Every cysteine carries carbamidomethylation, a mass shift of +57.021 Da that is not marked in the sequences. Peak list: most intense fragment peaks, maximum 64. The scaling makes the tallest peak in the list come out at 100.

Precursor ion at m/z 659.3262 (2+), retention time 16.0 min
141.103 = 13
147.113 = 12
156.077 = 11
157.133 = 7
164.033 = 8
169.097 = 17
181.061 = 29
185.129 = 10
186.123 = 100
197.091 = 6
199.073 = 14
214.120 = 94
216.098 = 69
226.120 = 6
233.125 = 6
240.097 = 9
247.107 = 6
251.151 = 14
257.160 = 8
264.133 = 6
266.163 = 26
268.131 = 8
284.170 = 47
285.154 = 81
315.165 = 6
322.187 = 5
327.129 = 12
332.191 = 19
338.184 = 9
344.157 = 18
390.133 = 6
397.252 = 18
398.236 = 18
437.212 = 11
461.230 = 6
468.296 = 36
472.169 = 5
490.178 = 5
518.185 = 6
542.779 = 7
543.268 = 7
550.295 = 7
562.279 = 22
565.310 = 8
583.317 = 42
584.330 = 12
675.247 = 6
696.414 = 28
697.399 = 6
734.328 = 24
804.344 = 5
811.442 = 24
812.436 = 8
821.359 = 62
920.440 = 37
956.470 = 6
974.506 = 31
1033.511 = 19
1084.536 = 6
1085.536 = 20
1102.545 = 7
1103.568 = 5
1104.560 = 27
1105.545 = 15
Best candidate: SQQYDLN(+0.98)ALHK
Estimated confidence: very high, 99%
Competing matches: n/a
Error: +1.3 ppm | Share of listed intensity explained: 36% | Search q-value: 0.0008 | Measured neutral mass: 1316.638 Da
Matched peaks:
141.103 = 13 "n/a"
147.113 = 12 "y1+"
156.077 = 11 "n/a"
157.133 = 7 "n/a"
164.033 = 8 "n/a"
169.097 = 17 "n/a"
181.061 = 29 "n/a"
185.129 = 10 "n/a"
186.123 = 100 "n/a"
197.091 = 6 "n/a"
199.073 = 14 "b2-NH3+"
214.120 = 94 "n/a"
216.098 = 69 "b2+"
226.120 = 6 "n/a"
233.125 = 6 "n/a"
240.097 = 9 "n/a"
247.107 = 6 "n/a"
251.151 = 14 "n/a"
257.160 = 8 "n/a"
264.133 = 6 "n/a"
266.163 = 26 "y2-H2O+"
268.131 = 8 "n/a"
284.170 = 47 "y2+"
285.154 = 81 "n/a"
315.165 = 6 "n/a"
322.187 = 5 "internal ALH"
327.129 = 12 "b3-NH3+"
332.191 = 19 "n/a"
338.184 = 9 "n/a"
344.157 = 18 "b3+"
390.133 = 6 "n/a"
397.252 = 18 "y3+"
398.236 = 18 "n/a"
437.212 = 11 "internal N(+0.98)ALH"
461.230 = 6 "n/a"
468.296 = 36 "y4+"
472.169 = 5 "n/a"
490.178 = 5 "n/a"
518.185 = 6 "n/a"
542.779 = 7 "y9-H2O++"
543.268 = 7 "y9-NH3++"
550.295 = 7 "n/a"
562.279 = 22 "n/a"
565.310 = 8 "n/a"
583.317 = 42 "y5+"
584.330 = 12 "n/a"
675.247 = 6 "n/a"
696.414 = 28 "y6+"
697.399 = 6 "n/a"
734.328 = 24 "n/a"
804.344 = 5 "n/a"
811.442 = 24 "y7+"
812.436 = 8 "n/a"
821.359 = 62 "n/a"
920.440 = 37 "n/a"
956.470 = 6 "y8-H2O+"
974.506 = 31 "y8+"
1033.511 = 19 "n/a"
1084.536 = 6 "y9-H2O+"
1085.536 = 20 "y9-NH3+"
1102.545 = 7 "y9+"
1103.568 = 5 "n/a"
1104.560 = 27 "n/a"
1105.545 = 15 "n/a"

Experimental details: The biological source of the sample is Homo sapiens. Sample details: material: whole ejaculate; clinical group: healthy normozoospermic fertile. Digestion of the proteins employed trypsin. The measurements were made on Q Exactive HF.